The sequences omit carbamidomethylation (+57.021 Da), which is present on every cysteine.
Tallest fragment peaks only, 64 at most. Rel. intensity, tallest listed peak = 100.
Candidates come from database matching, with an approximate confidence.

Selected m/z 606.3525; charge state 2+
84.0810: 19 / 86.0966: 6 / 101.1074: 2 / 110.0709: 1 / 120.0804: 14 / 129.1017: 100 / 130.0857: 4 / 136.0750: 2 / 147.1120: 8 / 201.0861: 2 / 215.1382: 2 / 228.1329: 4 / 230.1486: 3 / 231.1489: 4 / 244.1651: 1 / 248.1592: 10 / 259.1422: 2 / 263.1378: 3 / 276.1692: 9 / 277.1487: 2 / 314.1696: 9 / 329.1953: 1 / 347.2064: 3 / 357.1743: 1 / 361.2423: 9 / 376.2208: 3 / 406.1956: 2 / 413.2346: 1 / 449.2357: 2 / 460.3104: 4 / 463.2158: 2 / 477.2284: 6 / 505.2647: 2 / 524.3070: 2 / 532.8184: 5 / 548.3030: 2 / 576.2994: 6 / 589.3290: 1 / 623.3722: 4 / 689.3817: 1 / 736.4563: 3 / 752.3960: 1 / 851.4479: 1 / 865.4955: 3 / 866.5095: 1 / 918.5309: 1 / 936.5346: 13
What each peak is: {"y1+ +K": 147.1120, "y2+ +T": 248.1592, "y3+ +L": 361.2423, "y4+ +V": 460.3104, "y5+ +Y": 623.3722, "y6+ +I": 736.4563, "y7+ +E": 865.4955, "y8+ +A": 936.5346, "y9++ +K": 532.8184, "b2+ +FK": 276.1692, "b3+ +A": 347.2064, "b5+ +EI": 589.3290, "b6+ +Y": 752.3960, "y1-H2O+": 129.1017, "y1-NH3+": 130.0857, "y2-H2O+": 230.1486, "y8-H2O+": 918.5309, "y9-NH3++": 524.3070, "b2-NH3+": 259.1422, "b3-H2O+": 329.1953, "int AEI": 314.1696, "int IYV": 376.2208, "int EIY": 406.1956, "int AEIY": 477.2284, "int EIYV": 505.2647, "imm(K-NH3)": 84.0810, "imm(L/I)": 86.0966, "imm(K)": 101.1074, "imm(F)": 120.0804, "imm(Y)": 136.0750}
Candidate: FKAEIYVLTK
Match probability: 0.99
Molecular formula: C59H94N12O15
Calculated mass: 1210.6962 Da
Cleavages seen: 9 of 9
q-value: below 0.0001
Protein match: Elongation factor Tu (tufB, A0A0K2G9S8)
Location: 312-321
Taxon: Nitrospira moscoviensis
Order not shown by the fragments: none

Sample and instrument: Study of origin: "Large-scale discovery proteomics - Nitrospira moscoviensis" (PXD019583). Material from Nitrospira moscoviensis was analysed. Experimental condition: run type: fraction series; strain: M-1; genome: NZ_CP011801.1; material: cells; medium: NOB mineral salts medium with nitrite; setting: membrane bioreactor, steady state; extract: soluble protein fraction, high pH reversed-phase fractionated; fraction: high pH fraction 6. Enzyme: trypsin. Acquisition instrument: Q Exactive.